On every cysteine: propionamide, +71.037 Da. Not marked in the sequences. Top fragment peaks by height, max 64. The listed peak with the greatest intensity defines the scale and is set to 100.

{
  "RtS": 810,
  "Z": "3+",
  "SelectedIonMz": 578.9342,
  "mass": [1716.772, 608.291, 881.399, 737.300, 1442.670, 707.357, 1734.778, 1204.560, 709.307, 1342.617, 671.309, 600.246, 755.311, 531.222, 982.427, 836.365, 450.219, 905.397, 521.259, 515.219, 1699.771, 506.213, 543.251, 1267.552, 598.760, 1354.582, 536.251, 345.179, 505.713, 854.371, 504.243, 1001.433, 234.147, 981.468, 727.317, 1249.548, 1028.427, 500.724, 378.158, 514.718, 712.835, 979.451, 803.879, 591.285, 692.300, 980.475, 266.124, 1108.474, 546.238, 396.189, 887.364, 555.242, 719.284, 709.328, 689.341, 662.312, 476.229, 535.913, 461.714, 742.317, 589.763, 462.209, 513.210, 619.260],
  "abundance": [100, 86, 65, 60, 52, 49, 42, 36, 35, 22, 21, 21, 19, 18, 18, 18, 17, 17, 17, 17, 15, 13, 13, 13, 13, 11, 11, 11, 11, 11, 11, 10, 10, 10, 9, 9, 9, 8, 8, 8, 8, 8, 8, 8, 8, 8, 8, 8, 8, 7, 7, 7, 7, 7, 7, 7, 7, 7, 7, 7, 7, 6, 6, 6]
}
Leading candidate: EYTHSHVCVSASESK, high, 99%
Molecular formula: C72H111N21O27S | Calculated monoisotopic mass: 1733.7679 Da | Matched intensity: 64% | Bonds covered: 11 of 14 | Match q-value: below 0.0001 | From protein: Kinesin-like protein KIF1A (KIF1A, Q12756) | Location: 1466-1480
Matched peaks:
234.15 → y2
450.22 → y4
521.26 → y5
608.29 → y6
707.36 → y7
881.40 → y8
980.48 → y9
1204.56 → y11
671.31 → y12++
1442.67 → y13
535.91 → y14+++
531.22 → b4
755.31 → b6
378.16 → b6++
854.37 → b7
1028.43 → b8
514.72 → b8++
345.18 → y3-H2O
689.34 → y7-H2O
662.31 → y12-H2O++
712.84 → y13-H2O++
513.21 → b4-H2O
600.25 → b5-H2O
737.30 → b6-H2O
836.37 → b7-H2O
505.71 → b8-H2O++
555.24 → b9-H2O++
598.76 → b10-H2O++
1267.55 → b11-H2O
1354.58 → b12-H2O
742.32 → b13-H2O++
727.32 → a6
1734.78 → precursor
506.21 → b8-H2O++ isotope
536.25 → y14+++ isotope

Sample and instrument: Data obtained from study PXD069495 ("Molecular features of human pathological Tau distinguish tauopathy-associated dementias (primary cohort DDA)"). organism=Homo sapiens. Sample conditions: material: cerebral cortex; clinical group: Alzheimer disease; extract: sarkosyl-insoluble fraction. The proteins were cleaved with trypsin. The mass spectrometer used for acquisition was timsTOF Pro.